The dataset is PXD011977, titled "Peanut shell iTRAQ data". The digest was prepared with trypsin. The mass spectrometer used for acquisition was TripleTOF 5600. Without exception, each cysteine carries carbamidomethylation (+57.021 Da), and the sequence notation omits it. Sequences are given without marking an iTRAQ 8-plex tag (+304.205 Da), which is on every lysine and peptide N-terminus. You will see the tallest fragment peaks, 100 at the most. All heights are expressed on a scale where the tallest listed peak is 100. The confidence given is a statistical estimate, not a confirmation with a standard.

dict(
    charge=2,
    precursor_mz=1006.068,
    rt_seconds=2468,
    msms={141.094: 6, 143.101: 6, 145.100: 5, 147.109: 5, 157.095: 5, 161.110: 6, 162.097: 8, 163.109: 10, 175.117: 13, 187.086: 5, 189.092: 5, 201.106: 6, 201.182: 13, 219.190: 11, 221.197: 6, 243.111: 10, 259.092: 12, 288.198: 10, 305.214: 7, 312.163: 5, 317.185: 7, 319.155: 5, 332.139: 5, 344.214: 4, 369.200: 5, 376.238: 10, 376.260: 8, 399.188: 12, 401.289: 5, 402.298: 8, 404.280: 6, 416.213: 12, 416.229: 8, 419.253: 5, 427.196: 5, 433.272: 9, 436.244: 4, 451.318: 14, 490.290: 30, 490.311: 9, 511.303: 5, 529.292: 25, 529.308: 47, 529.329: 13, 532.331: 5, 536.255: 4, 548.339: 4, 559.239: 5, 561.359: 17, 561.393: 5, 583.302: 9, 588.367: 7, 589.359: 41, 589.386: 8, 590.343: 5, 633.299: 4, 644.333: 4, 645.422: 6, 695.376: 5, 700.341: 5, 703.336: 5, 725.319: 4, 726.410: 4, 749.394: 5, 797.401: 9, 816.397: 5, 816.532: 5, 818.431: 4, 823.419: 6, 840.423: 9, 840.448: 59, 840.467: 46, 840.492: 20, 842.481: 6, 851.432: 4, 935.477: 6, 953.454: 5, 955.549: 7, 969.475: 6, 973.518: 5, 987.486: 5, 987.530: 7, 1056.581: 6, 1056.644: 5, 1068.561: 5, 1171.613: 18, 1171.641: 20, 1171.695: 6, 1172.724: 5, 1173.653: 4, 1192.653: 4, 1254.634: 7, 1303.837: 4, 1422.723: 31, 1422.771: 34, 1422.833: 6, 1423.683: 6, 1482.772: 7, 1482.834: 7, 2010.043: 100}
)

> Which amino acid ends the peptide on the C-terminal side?
That is arginine (R).

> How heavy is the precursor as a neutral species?
The expression (m/z − 1.00728) × 2 evaluates to 2010.121 Da.

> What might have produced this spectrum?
{"AGGVPAWLDPVDIPSGR": "99%"}

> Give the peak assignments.
y1	175.12
tag ion	305.21
y4	416.23
b2	433.27
b3	490.29
y5-H2O	511.30
y5	529.31
b4	589.36
y6	644.33
y16²⁺	818.43
y8-NH3	823.42
y8	840.45
y10	1068.56
b9	1171.64
y11	1254.63
y13	1422.72
b12	1482.77

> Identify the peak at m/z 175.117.
You are looking at y1 at m/z 175.117, which corresponds to the last residue (R), charge 1+.

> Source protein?
MYND-type domain-containing protein (Ahy_A10g051275, A0A445BC72), residues 90 to 106 (shared; other genes: 4).

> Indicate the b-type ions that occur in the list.
b2, b3, b4, b9 and b12.

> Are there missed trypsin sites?
Zero missed sites.